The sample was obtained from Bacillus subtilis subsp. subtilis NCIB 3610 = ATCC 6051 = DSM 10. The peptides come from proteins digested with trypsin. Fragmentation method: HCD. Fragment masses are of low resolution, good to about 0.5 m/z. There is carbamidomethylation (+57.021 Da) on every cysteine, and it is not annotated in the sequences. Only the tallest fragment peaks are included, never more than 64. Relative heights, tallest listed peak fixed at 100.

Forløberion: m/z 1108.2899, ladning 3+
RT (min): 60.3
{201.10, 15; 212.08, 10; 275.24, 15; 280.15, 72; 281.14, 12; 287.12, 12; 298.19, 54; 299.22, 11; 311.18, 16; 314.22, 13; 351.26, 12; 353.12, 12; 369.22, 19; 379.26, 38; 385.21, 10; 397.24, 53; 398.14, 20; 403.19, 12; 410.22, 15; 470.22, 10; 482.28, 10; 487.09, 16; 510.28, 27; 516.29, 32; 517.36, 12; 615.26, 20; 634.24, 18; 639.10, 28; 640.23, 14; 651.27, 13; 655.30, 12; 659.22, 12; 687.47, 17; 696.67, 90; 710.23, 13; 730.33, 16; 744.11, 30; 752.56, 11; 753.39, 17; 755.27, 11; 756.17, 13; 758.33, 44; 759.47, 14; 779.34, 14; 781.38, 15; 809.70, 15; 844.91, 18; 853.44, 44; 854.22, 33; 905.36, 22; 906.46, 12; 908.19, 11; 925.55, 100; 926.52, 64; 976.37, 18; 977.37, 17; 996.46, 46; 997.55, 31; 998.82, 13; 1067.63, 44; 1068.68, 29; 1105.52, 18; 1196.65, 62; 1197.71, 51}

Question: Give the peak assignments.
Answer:
275.24 y2
403.19 y3
516.29 y4
615.26 y5
925.55 y8
996.46 y9
1067.63 y10
1196.65 y11
655.30 y12 2+
853.44 y16 2+
659.22 b6
758.33 b7
905.36 b8
976.37 b9
1105.52 b10
385.21 y3-H2O
730.33 a7
517.36 y4 isotope
759.47 b7 isotope
906.46 b8 isotope
926.52 y8 isotope
997.55 y9 isotope
1068.68 y10 isotope
1197.71 y11 isotope

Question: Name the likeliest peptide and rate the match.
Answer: KIGMTQVFAENGDLIPVTVIEAAPNVVLQKK, 0.99

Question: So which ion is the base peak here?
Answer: At m/z 925.55: y8, corresponding to the last 8 residues (PNVVLQKK), charge 1+.